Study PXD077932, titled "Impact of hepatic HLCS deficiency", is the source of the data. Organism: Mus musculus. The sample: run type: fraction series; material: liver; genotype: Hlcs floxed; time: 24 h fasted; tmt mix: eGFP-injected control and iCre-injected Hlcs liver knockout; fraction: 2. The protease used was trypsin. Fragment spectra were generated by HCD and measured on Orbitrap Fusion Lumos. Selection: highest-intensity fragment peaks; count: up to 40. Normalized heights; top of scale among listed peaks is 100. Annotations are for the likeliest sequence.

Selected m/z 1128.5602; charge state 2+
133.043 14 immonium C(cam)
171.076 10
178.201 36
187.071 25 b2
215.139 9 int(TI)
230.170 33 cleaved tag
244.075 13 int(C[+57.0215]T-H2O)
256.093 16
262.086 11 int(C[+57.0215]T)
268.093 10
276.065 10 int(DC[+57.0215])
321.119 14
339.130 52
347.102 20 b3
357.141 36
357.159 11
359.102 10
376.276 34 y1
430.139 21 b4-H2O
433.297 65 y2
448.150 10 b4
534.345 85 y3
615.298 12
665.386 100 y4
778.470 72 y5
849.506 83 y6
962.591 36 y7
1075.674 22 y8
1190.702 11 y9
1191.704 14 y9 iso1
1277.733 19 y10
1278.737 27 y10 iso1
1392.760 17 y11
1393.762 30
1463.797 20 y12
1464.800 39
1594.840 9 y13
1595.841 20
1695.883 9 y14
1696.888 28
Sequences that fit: {"ADC[+57.0215]TITMADSDLLALMTGK[+229.1629]": "very high, 99%"}
Calculated monoisotopic mass: 2255.1050 Da | Precursor mass error: +0.4 ppm | Bonds covered: 17 of 18 | From protein: Sterol carrier protein 2 (Scp2, P32020)